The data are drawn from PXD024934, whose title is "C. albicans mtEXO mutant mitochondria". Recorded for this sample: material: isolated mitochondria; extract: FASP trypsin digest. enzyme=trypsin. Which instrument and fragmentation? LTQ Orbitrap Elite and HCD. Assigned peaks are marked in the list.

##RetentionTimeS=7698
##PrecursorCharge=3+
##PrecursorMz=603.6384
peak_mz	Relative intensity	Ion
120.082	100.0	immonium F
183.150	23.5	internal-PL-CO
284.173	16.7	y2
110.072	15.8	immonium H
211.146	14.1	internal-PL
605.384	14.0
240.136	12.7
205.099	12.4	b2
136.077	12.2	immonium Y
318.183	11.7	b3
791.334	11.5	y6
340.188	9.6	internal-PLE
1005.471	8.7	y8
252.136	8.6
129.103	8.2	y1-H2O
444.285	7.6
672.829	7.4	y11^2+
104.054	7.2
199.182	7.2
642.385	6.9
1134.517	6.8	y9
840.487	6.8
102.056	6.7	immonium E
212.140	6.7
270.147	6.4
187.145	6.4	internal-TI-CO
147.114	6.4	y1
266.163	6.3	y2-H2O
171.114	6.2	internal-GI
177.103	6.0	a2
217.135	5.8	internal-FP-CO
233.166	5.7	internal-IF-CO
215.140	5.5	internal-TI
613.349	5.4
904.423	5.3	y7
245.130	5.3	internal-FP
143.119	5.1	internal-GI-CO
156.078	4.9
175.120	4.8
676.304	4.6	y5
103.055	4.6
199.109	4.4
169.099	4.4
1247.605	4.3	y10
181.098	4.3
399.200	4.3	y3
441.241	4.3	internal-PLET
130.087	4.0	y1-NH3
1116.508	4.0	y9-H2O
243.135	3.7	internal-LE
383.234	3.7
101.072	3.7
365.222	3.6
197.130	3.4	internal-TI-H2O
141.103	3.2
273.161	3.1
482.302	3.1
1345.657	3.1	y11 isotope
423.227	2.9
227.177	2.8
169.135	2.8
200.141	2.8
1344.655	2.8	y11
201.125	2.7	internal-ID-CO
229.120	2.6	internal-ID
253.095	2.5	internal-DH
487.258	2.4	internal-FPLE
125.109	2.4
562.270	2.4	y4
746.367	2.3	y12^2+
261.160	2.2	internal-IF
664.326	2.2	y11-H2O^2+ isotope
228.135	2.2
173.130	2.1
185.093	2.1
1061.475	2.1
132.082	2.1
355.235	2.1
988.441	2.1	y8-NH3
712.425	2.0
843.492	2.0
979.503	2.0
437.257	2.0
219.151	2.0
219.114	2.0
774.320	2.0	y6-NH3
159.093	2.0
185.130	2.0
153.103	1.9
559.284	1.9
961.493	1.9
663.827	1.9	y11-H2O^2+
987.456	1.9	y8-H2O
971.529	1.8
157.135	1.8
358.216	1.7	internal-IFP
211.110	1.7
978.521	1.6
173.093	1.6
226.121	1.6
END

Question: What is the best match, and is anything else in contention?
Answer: FGIFPLETIDNYDHK
Confidence: 99%

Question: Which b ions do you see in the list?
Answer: b2 and b3.

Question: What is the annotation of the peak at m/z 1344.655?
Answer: The signal at m/z 1344.655 is annotated y11: the last 11 residues (PLETIDNYDHK), charge 1+.

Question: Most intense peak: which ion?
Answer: You are looking at immonium F at m/z 120.082, which corresponds to the immonium ion of phenylalanine.